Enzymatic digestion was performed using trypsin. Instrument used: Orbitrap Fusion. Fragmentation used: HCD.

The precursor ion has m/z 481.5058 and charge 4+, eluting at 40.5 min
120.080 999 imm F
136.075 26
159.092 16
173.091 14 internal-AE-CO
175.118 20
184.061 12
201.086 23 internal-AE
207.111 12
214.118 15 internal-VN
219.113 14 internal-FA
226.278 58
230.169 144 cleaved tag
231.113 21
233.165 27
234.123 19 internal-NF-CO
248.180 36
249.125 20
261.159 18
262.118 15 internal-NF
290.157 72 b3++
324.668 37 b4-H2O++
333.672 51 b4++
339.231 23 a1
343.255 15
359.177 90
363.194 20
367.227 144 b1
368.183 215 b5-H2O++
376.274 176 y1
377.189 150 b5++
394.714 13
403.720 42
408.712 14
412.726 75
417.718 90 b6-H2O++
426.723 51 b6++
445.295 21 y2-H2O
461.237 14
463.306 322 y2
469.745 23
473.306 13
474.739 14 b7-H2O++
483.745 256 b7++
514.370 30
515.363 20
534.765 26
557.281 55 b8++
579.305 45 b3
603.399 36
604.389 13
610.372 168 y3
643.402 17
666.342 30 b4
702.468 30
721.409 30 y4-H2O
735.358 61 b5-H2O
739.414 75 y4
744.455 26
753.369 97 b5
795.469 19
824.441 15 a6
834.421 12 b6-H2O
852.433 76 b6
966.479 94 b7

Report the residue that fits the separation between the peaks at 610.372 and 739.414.
That is a gap of 129.042, so it matches glutamate (E) (residue mass 129.043).

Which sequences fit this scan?
(tmt)-HPDSSVNFAEFSK(tmt) (0.99)

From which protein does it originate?
High mobility group protein B2 (HMGB2, P26583), residues 31 to 43.

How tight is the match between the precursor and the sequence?
Theoretical m/z 481.5058; mass error +0.1 ppm.

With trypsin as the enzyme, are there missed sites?
Missed sites: 0.

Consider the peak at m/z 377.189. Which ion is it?
m/z 377.189 is assigned as b5++, that is, the first 5 residues (HPDSS), charge 2+.